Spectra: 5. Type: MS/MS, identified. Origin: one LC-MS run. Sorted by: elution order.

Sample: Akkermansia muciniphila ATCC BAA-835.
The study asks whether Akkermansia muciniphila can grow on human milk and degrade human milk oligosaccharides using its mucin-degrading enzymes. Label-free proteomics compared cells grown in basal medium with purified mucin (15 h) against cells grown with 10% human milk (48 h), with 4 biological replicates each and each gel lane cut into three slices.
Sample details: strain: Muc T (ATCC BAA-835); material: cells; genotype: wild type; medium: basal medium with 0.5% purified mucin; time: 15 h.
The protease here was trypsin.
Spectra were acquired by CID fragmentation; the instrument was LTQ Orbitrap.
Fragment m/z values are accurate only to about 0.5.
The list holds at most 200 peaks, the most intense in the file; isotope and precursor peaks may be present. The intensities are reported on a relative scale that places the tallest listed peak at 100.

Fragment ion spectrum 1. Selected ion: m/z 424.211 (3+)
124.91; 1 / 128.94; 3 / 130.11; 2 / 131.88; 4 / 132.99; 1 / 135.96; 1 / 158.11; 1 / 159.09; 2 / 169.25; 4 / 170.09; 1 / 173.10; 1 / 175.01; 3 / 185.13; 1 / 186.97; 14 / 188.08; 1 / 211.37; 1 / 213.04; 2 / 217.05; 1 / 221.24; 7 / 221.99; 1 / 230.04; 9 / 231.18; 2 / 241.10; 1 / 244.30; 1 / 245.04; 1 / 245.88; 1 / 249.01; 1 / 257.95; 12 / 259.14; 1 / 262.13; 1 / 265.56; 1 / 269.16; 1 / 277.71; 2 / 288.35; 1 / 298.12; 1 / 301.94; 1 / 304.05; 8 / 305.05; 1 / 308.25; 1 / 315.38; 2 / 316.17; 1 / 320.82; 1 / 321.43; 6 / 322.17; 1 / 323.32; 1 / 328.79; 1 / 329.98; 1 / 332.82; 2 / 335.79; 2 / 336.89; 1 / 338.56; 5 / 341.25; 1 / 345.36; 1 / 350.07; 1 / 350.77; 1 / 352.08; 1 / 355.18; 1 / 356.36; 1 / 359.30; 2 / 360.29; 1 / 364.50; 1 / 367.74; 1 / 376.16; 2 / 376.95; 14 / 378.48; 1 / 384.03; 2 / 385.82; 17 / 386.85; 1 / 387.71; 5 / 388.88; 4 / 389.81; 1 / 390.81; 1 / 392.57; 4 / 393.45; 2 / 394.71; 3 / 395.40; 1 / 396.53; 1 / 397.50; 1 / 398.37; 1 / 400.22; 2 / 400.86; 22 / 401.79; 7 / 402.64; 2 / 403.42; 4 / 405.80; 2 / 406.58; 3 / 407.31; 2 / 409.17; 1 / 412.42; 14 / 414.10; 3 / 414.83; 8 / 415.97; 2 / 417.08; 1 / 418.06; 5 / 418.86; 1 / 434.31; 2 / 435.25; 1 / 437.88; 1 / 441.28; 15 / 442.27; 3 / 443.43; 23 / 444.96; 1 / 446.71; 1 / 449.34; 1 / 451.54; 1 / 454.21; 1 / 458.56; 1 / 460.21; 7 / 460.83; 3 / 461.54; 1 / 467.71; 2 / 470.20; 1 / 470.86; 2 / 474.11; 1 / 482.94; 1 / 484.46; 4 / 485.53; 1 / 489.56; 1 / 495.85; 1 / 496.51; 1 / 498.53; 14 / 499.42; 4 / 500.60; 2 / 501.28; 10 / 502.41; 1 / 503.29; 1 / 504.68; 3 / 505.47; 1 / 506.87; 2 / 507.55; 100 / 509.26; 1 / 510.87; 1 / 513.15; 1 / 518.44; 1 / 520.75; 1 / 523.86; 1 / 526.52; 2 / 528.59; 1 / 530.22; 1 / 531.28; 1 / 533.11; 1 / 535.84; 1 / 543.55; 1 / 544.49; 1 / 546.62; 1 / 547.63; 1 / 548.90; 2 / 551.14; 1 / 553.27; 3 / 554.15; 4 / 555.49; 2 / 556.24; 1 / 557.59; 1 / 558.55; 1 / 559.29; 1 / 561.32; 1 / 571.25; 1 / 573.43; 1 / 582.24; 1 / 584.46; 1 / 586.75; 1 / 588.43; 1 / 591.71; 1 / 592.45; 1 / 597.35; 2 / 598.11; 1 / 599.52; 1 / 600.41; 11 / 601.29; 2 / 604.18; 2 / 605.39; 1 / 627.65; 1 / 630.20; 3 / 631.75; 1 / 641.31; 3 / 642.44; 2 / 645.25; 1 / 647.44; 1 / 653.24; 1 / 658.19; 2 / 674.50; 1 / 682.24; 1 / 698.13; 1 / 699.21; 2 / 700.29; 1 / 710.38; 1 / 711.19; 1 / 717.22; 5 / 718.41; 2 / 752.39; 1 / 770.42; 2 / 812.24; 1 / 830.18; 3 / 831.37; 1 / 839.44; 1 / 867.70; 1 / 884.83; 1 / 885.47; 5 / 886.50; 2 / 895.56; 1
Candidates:
1. AWKDESLHER | 0.99
Mods: none; Chemical formula: C55H83N17O18; Explained intensity: 52%; Observed mass: 1269.611 Da
Fragment annotation:
m/z 175.01: y1
m/z 230.04: a2
m/z 257.95: b2
m/z 304.05: y2
m/z 359.30: b6^2
m/z 376.95: y6-H2O^2 or y6-NH3^2
m/z 385.82: y6^2
m/z 400.86: y9^3
m/z 441.28: y3
m/z 442.27: y3 iso1
m/z 443.43: y7^2
m/z 498.53: y8-H2O^2 or y8-NH3^2
m/z 501.28: b4
m/z 502.41: b4 iso1
m/z 507.55: y8^2
m/z 554.15: y4
m/z 600.41: y9^2
m/z 630.20: b5
m/z 641.31: y5
m/z 642.44: y5 iso1
m/z 717.22: b6
m/z 718.41: b6 iso1
m/z 770.42: y6
m/z 830.18: b7
m/z 831.37: b7 iso1
m/z 885.47: y7
m/z 886.50: y7 iso1

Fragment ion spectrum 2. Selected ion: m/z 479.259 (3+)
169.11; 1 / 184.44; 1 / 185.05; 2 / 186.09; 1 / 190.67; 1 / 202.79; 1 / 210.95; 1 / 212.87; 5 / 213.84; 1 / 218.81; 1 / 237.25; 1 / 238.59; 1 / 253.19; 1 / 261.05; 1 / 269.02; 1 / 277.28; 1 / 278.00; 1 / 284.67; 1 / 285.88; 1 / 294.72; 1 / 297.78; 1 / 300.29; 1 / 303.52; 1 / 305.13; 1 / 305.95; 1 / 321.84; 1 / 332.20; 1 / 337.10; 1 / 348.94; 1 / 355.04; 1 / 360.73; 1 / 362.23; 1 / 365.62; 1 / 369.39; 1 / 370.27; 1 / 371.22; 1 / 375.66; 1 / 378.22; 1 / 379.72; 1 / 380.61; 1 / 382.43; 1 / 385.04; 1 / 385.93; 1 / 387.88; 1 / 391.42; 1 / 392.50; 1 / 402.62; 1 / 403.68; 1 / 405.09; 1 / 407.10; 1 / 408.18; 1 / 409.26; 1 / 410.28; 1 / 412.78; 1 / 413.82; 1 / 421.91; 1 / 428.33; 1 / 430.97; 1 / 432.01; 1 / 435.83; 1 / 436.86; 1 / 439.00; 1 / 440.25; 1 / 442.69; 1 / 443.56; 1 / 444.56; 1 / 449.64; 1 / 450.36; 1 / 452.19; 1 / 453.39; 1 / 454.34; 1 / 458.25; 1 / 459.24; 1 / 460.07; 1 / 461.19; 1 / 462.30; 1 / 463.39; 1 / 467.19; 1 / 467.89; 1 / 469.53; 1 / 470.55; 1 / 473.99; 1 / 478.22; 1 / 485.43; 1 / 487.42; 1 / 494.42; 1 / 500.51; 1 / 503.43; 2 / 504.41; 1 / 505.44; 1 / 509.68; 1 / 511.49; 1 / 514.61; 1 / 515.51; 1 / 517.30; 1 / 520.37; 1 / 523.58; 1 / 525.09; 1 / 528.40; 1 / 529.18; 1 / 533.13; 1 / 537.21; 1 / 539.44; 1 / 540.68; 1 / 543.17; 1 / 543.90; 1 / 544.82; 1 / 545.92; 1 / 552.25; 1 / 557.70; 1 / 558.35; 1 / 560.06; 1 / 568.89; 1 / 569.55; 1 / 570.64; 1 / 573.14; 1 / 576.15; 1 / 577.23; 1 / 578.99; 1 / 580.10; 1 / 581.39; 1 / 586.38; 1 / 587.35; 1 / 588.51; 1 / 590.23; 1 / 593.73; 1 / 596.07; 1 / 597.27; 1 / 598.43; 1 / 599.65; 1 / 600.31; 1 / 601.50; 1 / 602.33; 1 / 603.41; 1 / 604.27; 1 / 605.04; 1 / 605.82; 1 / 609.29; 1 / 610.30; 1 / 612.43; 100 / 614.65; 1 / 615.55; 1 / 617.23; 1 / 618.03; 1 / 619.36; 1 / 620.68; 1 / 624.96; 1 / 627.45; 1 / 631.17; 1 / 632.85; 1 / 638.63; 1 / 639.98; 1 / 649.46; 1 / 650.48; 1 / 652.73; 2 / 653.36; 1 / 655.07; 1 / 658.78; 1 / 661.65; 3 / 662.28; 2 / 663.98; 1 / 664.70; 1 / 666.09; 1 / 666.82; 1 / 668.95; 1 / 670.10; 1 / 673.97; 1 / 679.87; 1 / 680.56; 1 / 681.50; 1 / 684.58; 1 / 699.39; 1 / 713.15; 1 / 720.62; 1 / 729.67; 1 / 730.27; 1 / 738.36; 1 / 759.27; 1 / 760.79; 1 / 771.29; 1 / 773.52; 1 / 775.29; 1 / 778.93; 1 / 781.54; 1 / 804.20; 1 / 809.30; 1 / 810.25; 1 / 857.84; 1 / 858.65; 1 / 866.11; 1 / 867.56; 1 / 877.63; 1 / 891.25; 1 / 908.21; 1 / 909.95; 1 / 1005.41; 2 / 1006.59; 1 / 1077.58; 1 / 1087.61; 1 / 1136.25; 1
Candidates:
1. LVSMPVAEGGYGKK | 0.90
Mods: none; Chemical formula: C64H106N16O19S; Explained intensity: 73%; Observed mass: 1434.755 Da
Fragment annotation:
m/z 185.05: a2
m/z 612.43: y12^2
m/z 661.65: y13^2

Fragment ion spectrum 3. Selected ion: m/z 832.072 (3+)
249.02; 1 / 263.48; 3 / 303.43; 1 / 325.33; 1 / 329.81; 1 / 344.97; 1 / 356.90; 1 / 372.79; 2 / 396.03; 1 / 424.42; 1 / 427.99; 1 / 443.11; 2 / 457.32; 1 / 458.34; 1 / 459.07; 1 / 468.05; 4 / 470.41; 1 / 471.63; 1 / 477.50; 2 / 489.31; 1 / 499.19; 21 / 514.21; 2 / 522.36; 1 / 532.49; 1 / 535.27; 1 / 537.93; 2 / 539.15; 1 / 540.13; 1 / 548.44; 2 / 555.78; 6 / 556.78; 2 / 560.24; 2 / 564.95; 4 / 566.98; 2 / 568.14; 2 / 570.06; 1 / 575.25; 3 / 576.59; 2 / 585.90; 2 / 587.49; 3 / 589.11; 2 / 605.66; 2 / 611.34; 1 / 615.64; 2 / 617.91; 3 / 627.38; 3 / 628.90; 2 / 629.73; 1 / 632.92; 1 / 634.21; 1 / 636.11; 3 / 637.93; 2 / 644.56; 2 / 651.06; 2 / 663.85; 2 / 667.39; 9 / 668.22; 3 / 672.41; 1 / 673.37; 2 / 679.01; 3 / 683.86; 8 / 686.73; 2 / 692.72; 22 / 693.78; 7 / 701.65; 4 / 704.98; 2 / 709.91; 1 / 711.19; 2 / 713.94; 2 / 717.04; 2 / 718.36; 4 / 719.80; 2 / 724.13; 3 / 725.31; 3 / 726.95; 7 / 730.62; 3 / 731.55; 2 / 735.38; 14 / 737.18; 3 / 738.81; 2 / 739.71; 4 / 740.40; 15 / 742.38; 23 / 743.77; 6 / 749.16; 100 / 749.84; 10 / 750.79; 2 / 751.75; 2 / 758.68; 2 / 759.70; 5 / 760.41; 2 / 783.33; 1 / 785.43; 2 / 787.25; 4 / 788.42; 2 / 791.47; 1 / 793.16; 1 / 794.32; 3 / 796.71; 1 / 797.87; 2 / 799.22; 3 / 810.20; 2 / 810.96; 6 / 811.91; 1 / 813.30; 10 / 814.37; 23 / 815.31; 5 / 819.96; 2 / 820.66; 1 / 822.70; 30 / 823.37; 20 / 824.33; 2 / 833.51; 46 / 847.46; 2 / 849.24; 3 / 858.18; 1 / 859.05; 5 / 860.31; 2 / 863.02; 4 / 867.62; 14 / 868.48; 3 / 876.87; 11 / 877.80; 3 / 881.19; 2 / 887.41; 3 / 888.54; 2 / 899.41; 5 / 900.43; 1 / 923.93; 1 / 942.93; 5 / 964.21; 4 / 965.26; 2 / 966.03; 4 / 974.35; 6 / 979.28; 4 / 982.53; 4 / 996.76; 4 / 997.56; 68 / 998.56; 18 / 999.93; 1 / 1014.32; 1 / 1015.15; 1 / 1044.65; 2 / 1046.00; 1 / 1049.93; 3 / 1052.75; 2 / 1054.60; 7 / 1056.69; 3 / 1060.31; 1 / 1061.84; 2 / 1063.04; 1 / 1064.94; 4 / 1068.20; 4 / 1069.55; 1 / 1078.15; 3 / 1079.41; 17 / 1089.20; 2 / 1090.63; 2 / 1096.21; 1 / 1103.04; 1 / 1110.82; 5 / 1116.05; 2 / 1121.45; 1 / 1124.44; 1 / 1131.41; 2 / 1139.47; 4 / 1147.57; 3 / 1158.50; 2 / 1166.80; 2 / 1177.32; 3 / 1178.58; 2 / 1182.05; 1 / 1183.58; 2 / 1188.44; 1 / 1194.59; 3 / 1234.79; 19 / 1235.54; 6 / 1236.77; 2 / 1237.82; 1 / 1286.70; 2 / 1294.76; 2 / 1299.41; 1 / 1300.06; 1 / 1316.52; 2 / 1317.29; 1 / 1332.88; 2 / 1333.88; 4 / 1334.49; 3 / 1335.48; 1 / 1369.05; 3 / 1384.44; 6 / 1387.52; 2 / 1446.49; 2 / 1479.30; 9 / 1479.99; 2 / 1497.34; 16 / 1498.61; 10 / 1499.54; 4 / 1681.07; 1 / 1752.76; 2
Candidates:
1. EALDKYNAAYNMLPSAPINDQR | 0.99
Mods: none; Chemical formula: C108H168N30O36S; Explained intensity: 32%; Observed mass: 2493.194 Da
Fragment annotation:
m/z 499.19: y9^2
m/z 692.72: b12^2
m/z 740.40: b13-H2O^2
m/z 742.38: y6
m/z 749.16: b13^2
m/z 797.87: b14^2
m/z 813.30: y7
m/z 876.87: b16^2
m/z 887.41: b8-H2O
m/z 888.54: b8-H2O iso1
m/z 997.56: y9
m/z 998.56: y9 iso1
m/z 1139.47: b10
m/z 1147.57: y20^2
m/z 1384.44: b12
m/z 1752.76: b16

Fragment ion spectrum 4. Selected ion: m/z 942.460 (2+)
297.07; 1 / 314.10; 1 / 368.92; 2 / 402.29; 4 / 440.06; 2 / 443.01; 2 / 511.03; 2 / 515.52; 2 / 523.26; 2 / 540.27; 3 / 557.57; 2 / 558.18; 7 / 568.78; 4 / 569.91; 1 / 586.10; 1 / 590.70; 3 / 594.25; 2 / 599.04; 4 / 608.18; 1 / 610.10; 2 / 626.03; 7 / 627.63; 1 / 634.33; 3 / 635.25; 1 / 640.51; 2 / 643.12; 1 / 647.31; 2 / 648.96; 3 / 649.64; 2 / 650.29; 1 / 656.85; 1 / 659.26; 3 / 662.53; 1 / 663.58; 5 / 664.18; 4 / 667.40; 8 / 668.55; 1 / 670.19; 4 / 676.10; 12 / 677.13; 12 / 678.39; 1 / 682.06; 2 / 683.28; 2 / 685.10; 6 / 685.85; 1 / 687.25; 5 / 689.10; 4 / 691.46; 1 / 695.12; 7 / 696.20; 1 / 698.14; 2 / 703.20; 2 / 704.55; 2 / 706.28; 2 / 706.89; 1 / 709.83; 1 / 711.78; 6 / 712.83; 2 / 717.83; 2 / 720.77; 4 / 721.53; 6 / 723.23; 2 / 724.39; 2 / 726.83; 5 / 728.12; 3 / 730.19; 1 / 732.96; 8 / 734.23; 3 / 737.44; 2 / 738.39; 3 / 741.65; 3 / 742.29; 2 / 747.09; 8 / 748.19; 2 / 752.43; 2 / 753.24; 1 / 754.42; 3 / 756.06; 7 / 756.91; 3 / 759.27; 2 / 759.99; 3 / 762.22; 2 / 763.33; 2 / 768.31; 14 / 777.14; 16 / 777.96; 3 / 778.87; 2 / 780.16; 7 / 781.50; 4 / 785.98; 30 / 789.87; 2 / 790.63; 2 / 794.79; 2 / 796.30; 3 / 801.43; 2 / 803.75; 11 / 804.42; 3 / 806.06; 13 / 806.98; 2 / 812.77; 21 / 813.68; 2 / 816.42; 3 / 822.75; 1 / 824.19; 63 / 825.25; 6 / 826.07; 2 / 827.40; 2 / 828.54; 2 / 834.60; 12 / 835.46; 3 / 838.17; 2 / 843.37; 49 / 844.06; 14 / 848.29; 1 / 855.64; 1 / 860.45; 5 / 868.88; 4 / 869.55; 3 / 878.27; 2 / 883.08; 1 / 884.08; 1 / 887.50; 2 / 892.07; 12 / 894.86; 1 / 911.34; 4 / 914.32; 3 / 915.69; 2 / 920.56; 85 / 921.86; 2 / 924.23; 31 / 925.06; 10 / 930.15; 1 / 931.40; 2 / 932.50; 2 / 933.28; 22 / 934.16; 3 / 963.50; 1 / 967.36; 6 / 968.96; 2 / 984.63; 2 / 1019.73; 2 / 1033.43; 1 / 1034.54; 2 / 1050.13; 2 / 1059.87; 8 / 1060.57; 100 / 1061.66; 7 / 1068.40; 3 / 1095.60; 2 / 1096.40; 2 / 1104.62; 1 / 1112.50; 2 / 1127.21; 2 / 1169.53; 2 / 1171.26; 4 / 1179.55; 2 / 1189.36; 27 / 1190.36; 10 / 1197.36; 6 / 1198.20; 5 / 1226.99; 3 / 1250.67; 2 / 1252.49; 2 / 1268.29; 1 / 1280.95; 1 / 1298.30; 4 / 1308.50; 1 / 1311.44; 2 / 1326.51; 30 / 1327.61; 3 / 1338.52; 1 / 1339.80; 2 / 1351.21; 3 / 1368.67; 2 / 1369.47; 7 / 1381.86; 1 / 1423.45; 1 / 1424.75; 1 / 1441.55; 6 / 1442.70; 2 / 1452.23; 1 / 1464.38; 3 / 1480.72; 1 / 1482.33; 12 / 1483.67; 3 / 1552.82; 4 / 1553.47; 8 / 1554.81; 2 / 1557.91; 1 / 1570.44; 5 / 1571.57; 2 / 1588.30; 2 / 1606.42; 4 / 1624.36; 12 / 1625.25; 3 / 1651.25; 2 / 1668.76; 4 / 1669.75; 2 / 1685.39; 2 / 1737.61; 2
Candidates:
1. TPDEDHEPFETAIAAIK | 0.99
Mods: none; Chemical formula: C83H126N20O30; Explained intensity: 48%; Observed mass: 1882.905 Da
Fragment annotation:
m/z 558.18: b5
m/z 670.19: y7-NH3
m/z 676.10: b12-H2O^2
m/z 687.25: y7
m/z 695.12: b6
m/z 696.20: b6 iso1
m/z 768.31: b14-H2O^2
m/z 785.98: y14^2
m/z 803.75: b15-H2O^2
m/z 806.06: b7-H2O
m/z 806.98: b7-H2O iso1
m/z 812.77: b15^2
m/z 816.42: y8
m/z 824.19: b7
m/z 825.25: b7 iso1
m/z 843.37: y15^2
m/z 892.07: y16^2
m/z 933.28: prec-H2O^2
m/z 1060.57: y10
m/z 1061.66: y10 iso1
m/z 1068.40: b9
m/z 1189.36: y11
m/z 1190.36: y11 iso1
m/z 1197.36: b10
m/z 1198.20: b10 iso1
m/z 1298.30: b11
m/z 1326.51: y12
m/z 1327.61: y12 iso1
m/z 1369.47: b12
m/z 1441.55: y13
m/z 1442.70: y13 iso1
m/z 1464.38: b13-H2O
m/z 1482.33: b13
m/z 1606.42: b15-H2O
m/z 1624.36: b15
m/z 1625.25: b15 iso1
m/z 1737.61: b16

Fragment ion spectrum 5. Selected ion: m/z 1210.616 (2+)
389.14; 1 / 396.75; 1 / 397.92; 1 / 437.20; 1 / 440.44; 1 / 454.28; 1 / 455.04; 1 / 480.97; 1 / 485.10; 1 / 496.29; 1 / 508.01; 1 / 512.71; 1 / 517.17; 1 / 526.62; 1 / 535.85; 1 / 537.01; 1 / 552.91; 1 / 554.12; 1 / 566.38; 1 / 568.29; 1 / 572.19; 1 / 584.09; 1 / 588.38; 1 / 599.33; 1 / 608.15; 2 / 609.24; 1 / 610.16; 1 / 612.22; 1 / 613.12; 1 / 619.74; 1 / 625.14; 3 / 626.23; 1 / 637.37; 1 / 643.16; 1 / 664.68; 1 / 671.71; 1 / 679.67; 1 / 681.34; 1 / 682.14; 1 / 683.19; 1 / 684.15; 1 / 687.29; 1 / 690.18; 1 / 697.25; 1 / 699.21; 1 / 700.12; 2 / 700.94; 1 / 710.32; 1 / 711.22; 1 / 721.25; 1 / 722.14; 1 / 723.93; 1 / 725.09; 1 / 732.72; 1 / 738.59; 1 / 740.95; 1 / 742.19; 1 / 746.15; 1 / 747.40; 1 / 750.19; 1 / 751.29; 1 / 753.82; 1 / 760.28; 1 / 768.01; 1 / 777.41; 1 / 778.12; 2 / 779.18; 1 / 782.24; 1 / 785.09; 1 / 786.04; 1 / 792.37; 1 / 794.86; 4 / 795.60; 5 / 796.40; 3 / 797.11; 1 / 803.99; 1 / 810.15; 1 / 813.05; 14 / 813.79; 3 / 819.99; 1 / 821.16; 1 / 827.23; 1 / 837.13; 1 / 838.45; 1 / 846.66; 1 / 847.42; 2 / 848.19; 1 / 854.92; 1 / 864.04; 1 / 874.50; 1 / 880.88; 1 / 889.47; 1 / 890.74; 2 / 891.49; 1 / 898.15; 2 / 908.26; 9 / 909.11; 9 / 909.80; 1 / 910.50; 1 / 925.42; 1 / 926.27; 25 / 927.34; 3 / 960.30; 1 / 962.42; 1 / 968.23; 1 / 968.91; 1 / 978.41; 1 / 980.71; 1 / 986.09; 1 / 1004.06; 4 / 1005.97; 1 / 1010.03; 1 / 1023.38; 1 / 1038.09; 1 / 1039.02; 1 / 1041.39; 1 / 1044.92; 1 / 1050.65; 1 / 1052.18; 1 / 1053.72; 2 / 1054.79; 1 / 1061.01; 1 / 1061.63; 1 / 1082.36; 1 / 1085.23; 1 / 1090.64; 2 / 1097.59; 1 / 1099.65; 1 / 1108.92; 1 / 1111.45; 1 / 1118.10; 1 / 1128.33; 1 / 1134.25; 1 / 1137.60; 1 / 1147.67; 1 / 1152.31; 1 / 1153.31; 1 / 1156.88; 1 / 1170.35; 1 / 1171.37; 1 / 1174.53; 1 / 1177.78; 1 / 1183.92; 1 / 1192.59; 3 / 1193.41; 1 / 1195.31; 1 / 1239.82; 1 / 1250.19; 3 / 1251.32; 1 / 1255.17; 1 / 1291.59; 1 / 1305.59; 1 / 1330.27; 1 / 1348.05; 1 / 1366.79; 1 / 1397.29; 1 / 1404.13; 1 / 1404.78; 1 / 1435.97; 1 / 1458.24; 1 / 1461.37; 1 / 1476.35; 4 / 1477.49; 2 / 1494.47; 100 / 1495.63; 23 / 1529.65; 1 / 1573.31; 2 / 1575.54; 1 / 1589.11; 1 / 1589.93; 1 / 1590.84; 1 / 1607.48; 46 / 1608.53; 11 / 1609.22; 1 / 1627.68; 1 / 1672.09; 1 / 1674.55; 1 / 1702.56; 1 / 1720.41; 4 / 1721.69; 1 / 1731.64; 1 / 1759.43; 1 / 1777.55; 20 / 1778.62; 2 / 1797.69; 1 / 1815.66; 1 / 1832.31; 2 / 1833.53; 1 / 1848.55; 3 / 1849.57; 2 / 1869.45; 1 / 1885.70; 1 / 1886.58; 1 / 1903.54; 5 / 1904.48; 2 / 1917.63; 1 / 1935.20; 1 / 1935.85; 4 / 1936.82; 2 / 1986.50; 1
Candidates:
1. NAEVASAGILPFC[+57.0215]QDTGTATIVGK | 0.99
Mods: carbamidomethylation on C13; Chemical formula: C104H170N28O36S; Explained intensity: 70%; Observed mass: 2419.217 Da
Fragment annotation:
m/z 625.14: b7-H2O
m/z 626.23: b7-H2O iso1
m/z 813.05: b9
m/z 898.15: a10
m/z 908.26: b10-H2O
m/z 909.11: b10-NH3
m/z 926.27: b10
m/z 927.34: b10 iso1
m/z 1004.06: y20^2
m/z 1250.19: y12
m/z 1251.32: y12 iso1
m/z 1476.35: y14-H2O
m/z 1477.49: y14-H2O iso1
m/z 1494.47: y14
m/z 1495.63: y14 iso1
m/z 1607.48: y15
m/z 1608.53: y15 iso1
m/z 1720.41: y16
m/z 1777.55: y17
m/z 1778.62: y17 iso1
m/z 1848.55: y18
m/z 1849.57: y18 iso1
m/z 1903.54: b19
m/z 1904.48: b19 iso1
m/z 1935.85: y19
m/z 1936.82: y19 iso1